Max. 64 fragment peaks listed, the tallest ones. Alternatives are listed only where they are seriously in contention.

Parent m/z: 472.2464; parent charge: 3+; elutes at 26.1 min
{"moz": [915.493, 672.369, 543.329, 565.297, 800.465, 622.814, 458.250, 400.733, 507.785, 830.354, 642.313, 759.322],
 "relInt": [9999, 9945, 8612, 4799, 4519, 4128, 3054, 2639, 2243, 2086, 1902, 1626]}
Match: IGDDVDKEAPLSR
Probability: 99%
Formula: C59H99N17O23 | Theoretical neutral mass: 1413.7100 Da | Intensity explained: 93% | Source protein: 4-diphosphocytidyl-2-C-methyl-D-erythritol kinase, chloroplastic (ISPE, O81014) | Taxon: Arabidopsis thaliana | Measured neutral mass: 1413.717 Da
Fragment annotation: 915.493 y8; 672.369 y6; 543.329 y5; 565.297 y10++; 800.465 y7; 622.814 y11++; 458.250 y8++; 400.733 y7++; 507.785 y9++; 642.313 y12-H2O++

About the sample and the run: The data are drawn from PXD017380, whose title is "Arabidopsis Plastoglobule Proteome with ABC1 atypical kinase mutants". The sample is from Arabidopsis thaliana. Experimental condition: strain: Col-0; time: 2.5 weeks growth; medium: soil, 16 hour photoperiod. Proteolytic enzyme: trypsin. Measurements were performed with Q Exactive as the instrument.